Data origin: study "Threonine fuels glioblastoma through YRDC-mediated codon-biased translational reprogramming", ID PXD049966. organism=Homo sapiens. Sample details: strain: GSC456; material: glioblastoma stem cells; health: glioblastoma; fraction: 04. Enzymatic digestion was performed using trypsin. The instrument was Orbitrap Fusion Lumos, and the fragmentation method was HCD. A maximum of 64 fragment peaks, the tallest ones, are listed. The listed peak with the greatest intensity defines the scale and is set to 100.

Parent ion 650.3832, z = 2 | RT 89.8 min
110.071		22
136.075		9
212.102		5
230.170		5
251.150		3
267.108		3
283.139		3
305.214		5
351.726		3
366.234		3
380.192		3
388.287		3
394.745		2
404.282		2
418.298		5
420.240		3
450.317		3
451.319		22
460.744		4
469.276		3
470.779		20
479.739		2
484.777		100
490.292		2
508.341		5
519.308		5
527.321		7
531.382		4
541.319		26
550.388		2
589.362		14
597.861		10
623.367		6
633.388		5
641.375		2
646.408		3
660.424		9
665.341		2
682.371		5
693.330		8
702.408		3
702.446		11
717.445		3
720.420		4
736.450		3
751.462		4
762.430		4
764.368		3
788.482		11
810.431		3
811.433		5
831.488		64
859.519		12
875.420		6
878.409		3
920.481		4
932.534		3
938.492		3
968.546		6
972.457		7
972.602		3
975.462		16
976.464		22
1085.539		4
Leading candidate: [TMTpro]-QGVLEHILS
Estimated probability: 0.95
Other candidates: none found
Chemical formula: C52[13C]7H99N13[15N]2O17 | Theoretical neutral mass: 1298.7519 Da | Mass error: -0.0 ppm | Bonds covered: 7 of 8 | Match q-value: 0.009 | Source protein: DNA replication complex GINS protein PSF1 (GINS1, Q14691) | Precursor neutral mass: 1298.752 Da | Stretches of unproven order: Q1-G2
Marked peaks: [(469.276, "y(4)"), (490.292, "b(2)"), (589.362, "b(3)"), (702.446, "b(4)"), (831.488, "b(5)"), (968.546, "b(6)"), (484.777, "b(6)++"), (541.319, "b(7)++"), (597.861, "b(8)++"), (641.375, "prec-H2O++"), (251.150, "int. HI"), (267.108, "int. EH"), (380.192, "int. LEH"), (110.071, "imm. H"), (305.214, "tag ion")]